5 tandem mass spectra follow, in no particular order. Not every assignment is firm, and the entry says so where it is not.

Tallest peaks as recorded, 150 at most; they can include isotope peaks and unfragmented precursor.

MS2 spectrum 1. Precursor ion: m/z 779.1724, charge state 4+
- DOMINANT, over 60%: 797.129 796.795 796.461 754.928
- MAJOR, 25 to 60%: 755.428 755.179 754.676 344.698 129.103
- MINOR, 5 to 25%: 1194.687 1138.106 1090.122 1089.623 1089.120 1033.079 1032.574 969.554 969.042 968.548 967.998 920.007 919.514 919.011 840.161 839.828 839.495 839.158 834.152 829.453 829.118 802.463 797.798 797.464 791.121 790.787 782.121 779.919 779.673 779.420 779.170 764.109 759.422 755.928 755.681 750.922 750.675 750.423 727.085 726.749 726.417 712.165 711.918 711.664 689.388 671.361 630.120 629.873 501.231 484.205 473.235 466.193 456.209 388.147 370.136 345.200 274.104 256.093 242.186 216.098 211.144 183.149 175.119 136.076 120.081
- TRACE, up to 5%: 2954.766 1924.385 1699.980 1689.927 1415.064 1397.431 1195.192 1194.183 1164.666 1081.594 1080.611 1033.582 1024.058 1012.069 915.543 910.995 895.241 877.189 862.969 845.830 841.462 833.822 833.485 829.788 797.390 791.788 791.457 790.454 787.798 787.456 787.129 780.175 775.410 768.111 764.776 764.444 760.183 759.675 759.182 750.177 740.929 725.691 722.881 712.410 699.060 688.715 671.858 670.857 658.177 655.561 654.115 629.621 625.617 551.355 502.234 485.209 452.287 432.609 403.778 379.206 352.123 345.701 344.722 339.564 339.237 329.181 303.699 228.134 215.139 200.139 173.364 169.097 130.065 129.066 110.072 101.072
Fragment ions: Imm-Q at 101.072, Imm-Y at 136.076, y1 at 175.119, b3-H2O at 256.093, b3 at 274.104, internal-TNI at 329.181, internal-IKP at 339.237, y5++ at 344.698, y5++ M+1 at 345.200, y5++ M+2 at 345.701, b4-H2O at 370.136, y6-H3PO4++ at 379.206, b4 at 388.147, internal-PILQ at 452.287, a5 at 473.235, b5-NH3 at 484.205, b5-NH3 M+1 at 485.209, b5 at 501.231, b5 M+1 at 502.234, internal-PILQV at 551.355, y12-H3PO4++ at 670.857, y5-NH3 at 671.361, prec-H3PO4++++ at 754.676, prec-H3PO4++++ M+1 at 754.928, prec-H3PO4++++ M+2 at 755.179, prec-H3PO4++++ M+3 at 755.428, prec++++ at 779.170, prec++++ M+1 at 779.420, prec++++ M+2 at 779.673, prec++++ M+3 at 779.919, y21+++ at 829.118, y21+++ M+1 at 829.453, y21+++ M+2 at 829.788, y16-H3PO4++ at 919.011, y16-H3PO4++ M+1 at 919.514, y16-H3PO4++ M+2 at 920.007, y16++ at 967.998, y17-H3PO4++ at 968.548, y17-H3PO4++ M+1 at 969.042, y17-H3PO4++ M+2 at 969.554, y18-H3PO4++ at 1032.574, y18-H3PO4++ M+1 at 1033.079, y18-H3PO4++ M+2 at 1033.582, b10 at 1080.611, y19-H3PO4++ at 1089.120, y19-H3PO4++ M+1 at 1089.623, y19-H3PO4++ M+2 at 1090.122, y19++ at 1138.106, b22-H3PO4++ at 1164.666, y21-H3PO4++ at 1194.183, y21-H3PO4++ M+1 at 1194.687, y21-H3PO4++ M+2 at 1195.192
Match: GDTNIKPILQVINIRPITTGNS[+79.9663]PPRYR, 40%; GDTNIKPILQVINIRPIT[+79.9663]TGNSPPRYR, 30%; GDTNIKPILQVINIRPITT[+79.9663]GNSPPRYR, 20%

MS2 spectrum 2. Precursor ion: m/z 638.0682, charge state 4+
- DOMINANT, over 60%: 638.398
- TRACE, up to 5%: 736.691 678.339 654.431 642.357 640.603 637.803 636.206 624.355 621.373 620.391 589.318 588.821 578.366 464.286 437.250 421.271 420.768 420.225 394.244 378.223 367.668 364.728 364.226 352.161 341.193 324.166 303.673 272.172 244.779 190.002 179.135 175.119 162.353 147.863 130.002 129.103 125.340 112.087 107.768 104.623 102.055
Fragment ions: no ion series assigned
Match: no confident match

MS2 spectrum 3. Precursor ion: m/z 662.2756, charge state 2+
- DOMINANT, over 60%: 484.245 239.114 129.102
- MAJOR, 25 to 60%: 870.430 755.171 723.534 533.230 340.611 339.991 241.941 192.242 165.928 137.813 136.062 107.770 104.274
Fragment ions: no ion series assigned
Match: unidentified

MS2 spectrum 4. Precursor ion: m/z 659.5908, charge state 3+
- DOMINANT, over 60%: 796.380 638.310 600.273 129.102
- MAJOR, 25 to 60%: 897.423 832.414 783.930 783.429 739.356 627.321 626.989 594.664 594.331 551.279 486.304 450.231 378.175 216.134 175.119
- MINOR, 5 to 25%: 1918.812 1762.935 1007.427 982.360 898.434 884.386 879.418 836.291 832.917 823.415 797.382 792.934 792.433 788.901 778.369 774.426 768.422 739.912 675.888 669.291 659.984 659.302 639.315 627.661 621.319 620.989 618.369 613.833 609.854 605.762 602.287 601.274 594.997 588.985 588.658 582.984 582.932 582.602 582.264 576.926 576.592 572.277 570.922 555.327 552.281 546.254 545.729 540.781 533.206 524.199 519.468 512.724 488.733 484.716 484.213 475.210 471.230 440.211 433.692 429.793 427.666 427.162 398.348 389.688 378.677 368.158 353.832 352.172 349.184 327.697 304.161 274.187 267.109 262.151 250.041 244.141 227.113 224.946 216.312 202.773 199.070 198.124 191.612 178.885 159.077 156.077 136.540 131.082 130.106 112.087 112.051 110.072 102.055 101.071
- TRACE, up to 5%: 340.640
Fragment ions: Imm-Q at 101.071, Imm-E at 102.055, Imm-R-NH3 at 112.087, y1 at 175.119, b2-NH3 at 227.113, b2 at 244.141, y2 at 262.151, y3 at 349.184, y8-H2O++ at 389.688, y9-H2O++ at 440.211, y4 at 450.231, b5-H3PO4 at 471.230, y5 at 551.279, y5 M+1 at 552.281, b6-H3PO4 at 600.273, b6-H3PO4 M+1 at 601.274, b6-H3PO4 M+2 at 602.287, y6 at 638.310, y6 M+1 at 639.315, y7 at 739.356, y8-H2O at 778.369, y8 at 796.380, y8 M+1 at 797.382, y9-H2O at 879.418, y9 at 897.423, y9 M+1 at 898.434, b9-H3PO4 at 982.360
Match: SRTGS[+79.9663]ES[+79.9663]SQTGTSTTSSR, 30%; SRTGS[+79.9663]ESS[+79.9663]QTGTSTTSSR, 25%; SRT[+79.9663]GSES[+79.9663]SQTGTSTTSSR, 15%; SRT[+79.9663]GSESS[+79.9663]QTGTSTTSSR, 10%

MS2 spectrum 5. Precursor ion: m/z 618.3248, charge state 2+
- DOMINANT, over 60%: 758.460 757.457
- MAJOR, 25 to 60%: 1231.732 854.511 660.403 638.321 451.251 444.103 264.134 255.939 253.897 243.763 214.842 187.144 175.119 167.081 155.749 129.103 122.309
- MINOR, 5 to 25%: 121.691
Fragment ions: no ion series assigned
Match: none found

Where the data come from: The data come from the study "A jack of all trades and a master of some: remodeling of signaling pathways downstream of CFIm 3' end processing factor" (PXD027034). This one is from Homo sapiens. Run on Q Exactive HF.